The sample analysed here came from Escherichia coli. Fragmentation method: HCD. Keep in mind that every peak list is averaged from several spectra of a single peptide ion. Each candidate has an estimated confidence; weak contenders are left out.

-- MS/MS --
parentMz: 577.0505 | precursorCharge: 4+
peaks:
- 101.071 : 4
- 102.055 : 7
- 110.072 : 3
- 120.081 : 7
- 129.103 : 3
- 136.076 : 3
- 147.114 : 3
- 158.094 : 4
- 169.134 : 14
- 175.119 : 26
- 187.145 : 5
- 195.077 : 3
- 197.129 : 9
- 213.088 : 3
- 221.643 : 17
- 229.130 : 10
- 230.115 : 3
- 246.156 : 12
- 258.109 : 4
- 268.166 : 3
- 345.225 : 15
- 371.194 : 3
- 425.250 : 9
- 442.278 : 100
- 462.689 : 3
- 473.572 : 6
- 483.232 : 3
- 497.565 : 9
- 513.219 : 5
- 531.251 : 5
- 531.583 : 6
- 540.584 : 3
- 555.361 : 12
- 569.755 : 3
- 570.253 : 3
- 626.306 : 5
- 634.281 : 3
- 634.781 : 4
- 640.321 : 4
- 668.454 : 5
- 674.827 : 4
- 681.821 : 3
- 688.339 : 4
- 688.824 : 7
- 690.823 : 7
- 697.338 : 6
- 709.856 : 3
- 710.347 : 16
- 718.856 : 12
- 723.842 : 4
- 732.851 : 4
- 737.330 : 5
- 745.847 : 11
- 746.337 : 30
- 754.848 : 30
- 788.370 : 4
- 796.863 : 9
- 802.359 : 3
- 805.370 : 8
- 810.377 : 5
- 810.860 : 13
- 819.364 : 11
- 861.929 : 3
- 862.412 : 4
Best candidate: QELLTTLQNLSNDELLPVAR with a potassium ion in place of a proton (+37.956 Da); the site is not settled (prob. 90%)
From protein: Phosphoenolpyruvate carboxylase (ppc, P00864)
Taxon: Escherichia coli
Assignments:
101.07 a1
102.06 Imm-E
158.09 y1-NH3
169.13 internal-PV-CO
175.12 y1
197.13 internal-PV
221.64 y4^2
229.13 y2-NH3
230.12 a2
246.16 y2
258.11 b2
268.17 internal-PVA
345.23 y3
371.19 b3
425.25 y4-NH3
442.28 y4
555.36 y5
668.45 y6